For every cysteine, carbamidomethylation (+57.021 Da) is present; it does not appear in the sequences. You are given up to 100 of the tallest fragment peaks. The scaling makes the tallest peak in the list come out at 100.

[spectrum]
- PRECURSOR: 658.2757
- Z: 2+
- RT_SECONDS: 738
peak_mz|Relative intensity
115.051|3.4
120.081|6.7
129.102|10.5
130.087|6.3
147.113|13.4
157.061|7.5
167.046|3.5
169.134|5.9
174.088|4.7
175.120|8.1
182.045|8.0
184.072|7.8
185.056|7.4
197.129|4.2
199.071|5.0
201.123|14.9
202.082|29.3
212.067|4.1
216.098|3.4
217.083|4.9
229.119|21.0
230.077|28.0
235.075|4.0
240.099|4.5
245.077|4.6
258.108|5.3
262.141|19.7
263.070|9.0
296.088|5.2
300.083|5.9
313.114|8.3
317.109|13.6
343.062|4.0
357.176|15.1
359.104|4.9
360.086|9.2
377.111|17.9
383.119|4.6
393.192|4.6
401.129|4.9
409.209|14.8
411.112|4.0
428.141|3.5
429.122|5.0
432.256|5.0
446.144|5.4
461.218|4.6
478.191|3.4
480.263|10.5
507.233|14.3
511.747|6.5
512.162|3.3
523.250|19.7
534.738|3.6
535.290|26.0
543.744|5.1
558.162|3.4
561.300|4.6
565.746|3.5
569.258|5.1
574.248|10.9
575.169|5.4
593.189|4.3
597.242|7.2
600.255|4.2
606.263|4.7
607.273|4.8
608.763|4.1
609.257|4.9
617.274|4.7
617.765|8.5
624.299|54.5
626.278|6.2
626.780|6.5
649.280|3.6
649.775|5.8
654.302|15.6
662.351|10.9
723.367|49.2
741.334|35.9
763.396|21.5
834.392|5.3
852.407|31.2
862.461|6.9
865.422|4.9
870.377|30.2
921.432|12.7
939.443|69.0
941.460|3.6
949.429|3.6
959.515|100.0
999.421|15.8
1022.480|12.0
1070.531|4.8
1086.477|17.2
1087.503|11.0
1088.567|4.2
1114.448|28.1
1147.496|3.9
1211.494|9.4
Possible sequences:
- NDM(+15.99)SEVTNFDK [99%]
Molecular formula: C53H82N14O23S
Calculated mass: 1314.5398 Da
Neutral mass: 1314.537 Da
Assignments: 120.081 [F immonium]; 129.102 [y1-H2O]; 130.087 [y1-NH3]; 147.113 [y1]; 202.082 [a2]; 212.067 [b2-H2O]; 230.077 [b2]; 262.141 [y2]; 313.114 [b3-CH4SO]; 359.104 [b3-H2O]; 360.086 [b3-NH3]; 377.111 [b3]; 409.209 [y3]; 461.218 [y8-H2O^2]; 478.191 [int(TNFD)]; 511.747 [y9-CH4SO^2]; 523.250 [y4]; 534.738 [y9-H2O^2]; 543.744 [y9^2]; 593.189 [b5]; 607.273 [y5-NH3]; 624.299 [y5]; 626.278 [p-CH4SO^2]; 626.780 [p-CH4SO^2 13C]; 723.367 [y6]; 852.407 [y7]; 921.432 [y8-H2O]; 939.443 [y8]; 1022.480 [y9-CH4SO]; 1086.477 [y9]
Likely also present: SNDEESFNMSR [z=2] - 175.120 [y1]; 317.109 [b3]; 393.192 [y3]; 507.233 [y4]; 654.302 [y5]; 741.334 [y6]; 870.377 [y7]; 999.421 [y8]; 1114.448 [y9]

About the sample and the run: The sample was sourced from Scophthalmus maximus. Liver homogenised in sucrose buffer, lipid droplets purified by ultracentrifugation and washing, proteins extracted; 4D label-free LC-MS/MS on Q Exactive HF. Sample details: material: liver lipid droplets; time: 48 hours post-injection; treatment: PBS injection (control). Digestion: trypsin. How were the spectra acquired? On Q Exactive HF, using HCD.